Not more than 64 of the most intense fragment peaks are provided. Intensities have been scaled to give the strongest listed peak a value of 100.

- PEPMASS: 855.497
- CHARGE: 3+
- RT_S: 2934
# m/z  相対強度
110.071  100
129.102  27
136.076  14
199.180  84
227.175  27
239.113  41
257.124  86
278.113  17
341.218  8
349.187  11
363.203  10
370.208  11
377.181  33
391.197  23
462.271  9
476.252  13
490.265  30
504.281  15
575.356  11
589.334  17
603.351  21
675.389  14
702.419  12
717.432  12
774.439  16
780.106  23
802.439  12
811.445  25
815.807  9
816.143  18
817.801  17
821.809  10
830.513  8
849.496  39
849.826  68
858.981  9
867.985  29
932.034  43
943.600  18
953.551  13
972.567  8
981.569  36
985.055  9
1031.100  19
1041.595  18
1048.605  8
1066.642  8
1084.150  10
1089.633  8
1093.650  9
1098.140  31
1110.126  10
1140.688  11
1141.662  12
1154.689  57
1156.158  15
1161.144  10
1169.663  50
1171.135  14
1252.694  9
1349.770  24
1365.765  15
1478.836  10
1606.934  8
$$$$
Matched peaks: y2 at 257.124, y3 at 370.208, y9 at 953.551, y10 at 1066.642, y12 at 1349.770, y12 2+ at 675.389, y15 2+ at 811.445, y16 2+ at 867.985, y17 2+ at 932.034, y18 2+ at 981.569, y19 2+ at 1031.100, y22 2+ at 1169.663, y22 3+ at 780.106, y23 3+ at 817.801, b2 at 227.175, b4 at 341.218, b5 at 504.281, b6 at 603.351, b7 at 702.419, b8 at 830.513, b9 at 943.600, b20 2+ at 1048.605, b21 2+ at 1098.140, b22 2+ at 1154.689, y2-H2O at 239.113, y15-H2O 2+ at 802.439, y16-H2O 2+ at 858.981, y18-H2O 2+ at 972.567, y22-NH3 2+ at 1161.144, b21-NH3 2+ at 1089.633, a2 at 199.180, a6 at 575.356, parent-H2O 3+ at 849.496, parent-NH3 3+ at 849.826, internal-GGY at 278.113, internal-GGYV at 377.181, internal-IGGY at 391.197, Imm-H at 110.071, Imm-Y at 136.076
Ranked matches:
1. IIGGYVVKLGSQPWIARIGSVIHT 0.99
Mods: none
Calculated monoisotopic mass: 2563.4639 Da
Matched intensity: 77%
From protein: CLIP domain-containing serine protease 2-like isoform X1 (LOC103515258, A0A3Q0JAT2)
Protein positions: 51-74
Organism: Diaphorina citri
Precursor neutral mass: 2563.469 Da

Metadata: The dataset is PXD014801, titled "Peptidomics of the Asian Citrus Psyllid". The sample was obtained from Diaphorina citri. Enzyme: none (no digestion step). Mass spectrometer used: Orbitrap Fusion Lumos.